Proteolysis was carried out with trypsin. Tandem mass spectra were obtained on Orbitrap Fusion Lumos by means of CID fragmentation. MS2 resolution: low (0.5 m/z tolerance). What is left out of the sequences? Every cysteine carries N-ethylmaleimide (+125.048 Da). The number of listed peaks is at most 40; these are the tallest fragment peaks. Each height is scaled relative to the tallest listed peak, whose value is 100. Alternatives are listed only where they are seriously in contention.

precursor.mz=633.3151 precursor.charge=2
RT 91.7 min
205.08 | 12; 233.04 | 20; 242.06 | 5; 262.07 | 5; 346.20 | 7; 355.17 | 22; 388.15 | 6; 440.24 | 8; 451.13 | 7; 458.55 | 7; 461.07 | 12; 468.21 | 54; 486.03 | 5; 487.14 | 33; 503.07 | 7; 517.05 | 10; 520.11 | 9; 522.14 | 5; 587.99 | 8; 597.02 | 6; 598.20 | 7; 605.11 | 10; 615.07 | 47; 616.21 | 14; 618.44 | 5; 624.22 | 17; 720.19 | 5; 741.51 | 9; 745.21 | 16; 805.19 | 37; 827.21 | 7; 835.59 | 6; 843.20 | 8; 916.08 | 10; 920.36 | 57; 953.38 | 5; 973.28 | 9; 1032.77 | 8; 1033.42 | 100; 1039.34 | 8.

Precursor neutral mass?
A neutral mass of 1264.616 Da follows from (m/z − 1.00728) × 2.

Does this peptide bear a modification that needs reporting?
No, nothing to report.

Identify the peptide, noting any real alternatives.
1. TMIDPWFIDK	0.99

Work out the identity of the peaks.
y2 (262.07); y4 (522.14); y5(2+) (355.17); y6 (805.19); y7 (920.36); y8 (1033.42); y8(2+) (517.05); b2 (233.04); b3 (346.20); b4 (461.07); a2 (205.08); parent-H2O(2+) (624.22)

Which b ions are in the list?
b2, b3 and b4.